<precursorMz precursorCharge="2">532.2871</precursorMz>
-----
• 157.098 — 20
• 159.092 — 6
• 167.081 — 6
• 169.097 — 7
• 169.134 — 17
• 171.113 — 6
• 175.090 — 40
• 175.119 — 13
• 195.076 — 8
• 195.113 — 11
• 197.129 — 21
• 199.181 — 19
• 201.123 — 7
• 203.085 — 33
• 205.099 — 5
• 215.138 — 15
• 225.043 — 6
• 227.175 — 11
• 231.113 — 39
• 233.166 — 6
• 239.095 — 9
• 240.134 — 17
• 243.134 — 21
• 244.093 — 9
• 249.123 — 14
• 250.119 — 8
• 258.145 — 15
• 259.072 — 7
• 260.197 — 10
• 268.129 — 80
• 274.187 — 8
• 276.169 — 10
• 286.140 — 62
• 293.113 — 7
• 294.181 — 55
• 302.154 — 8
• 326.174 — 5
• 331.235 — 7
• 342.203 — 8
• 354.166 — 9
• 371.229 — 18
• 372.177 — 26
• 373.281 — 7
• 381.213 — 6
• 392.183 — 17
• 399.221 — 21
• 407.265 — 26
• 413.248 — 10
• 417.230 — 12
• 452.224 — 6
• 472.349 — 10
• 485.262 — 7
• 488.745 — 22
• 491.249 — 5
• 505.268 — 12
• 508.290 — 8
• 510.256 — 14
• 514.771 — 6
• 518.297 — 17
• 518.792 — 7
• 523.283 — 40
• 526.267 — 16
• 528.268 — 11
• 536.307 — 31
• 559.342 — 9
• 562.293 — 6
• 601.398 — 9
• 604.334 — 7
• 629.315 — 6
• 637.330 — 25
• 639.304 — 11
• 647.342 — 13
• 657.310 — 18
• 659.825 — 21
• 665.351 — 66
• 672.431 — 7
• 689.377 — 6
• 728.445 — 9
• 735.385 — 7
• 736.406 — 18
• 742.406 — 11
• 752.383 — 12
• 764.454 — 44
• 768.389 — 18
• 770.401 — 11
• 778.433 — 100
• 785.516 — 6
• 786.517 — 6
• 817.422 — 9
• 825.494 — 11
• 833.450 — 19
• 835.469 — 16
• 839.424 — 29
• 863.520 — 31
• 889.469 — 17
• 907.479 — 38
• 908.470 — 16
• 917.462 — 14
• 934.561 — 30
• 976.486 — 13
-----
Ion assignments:
* 294.181 = y_2
* 407.265 = y_3
* 536.307 = y_4
* 665.351 = y_5
* 778.433 = y_6
* 907.479 = y_7
* 157.098 = b_1
* 286.140 = b_2
* 399.221 = b_3
* 528.268 = b_4
* 657.310 = b_5
* 770.401 = b_6
* 917.462 = b_7
* 276.169 = y_2-H2O
* 518.297 = y_4-H2O
* 647.342 = y_5-H2O
* 889.469 = y_7-H2O
* 268.129 = b_2-H2O
* 381.213 = b_3-H2O
* 510.256 = b_4-H2O
* 639.304 = b_5-H2O
* 752.383 = b_6-H2O
* 258.145 = a_2
* 371.229 = a_3
* 629.315 = a_5
* 523.283 = precursor-H2O++
* 215.138 = int(EL-CO)
* 243.134 = int(EL)
* 354.166 = int(ELE-H2O)
* 372.177 = int(ELE)
* 485.262 = int(LEEL)
Possible sequences:
1. [Formyl]-KELEELFK: 0.90
Molecular formula: C49H78N10O16 | Precursor error: -0.1 ppm | Explained intensity: 47% | Cleavages seen: 7 of 7 | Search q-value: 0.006 | Protein match: Pyruvate carboxylase c-terminal domain (pycA, O67484) | Observed mass: 1062.560 Da

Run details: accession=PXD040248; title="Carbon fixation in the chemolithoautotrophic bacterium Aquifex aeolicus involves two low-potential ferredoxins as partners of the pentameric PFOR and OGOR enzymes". Sample origin: Aquifex aeolicus. Shotgun proteomic profiling of the chemolithoautotrophic hyperthermophile Aquifex aeolicus grown on hydrogen, thiosulfate and CO2, to check which carbon fixation enzymes (reverse TCA cycle, putative Wood-Ljungdahl-like pathway) are produced. These two runs are duplicate total-protein extracts prepared with the S-Trap method; there is no experimental contrast. Sample conditions: strain: VF5; material: cells; medium: SME mineral medium with thiosulfate under H2/CO2; time: late exponential phase; extract: total protein extract (5% SDS), S-Trap digestion. Proteins were subjected to digestion with trypsin. Fragment spectra were generated by HCD and measured on Q Exactive.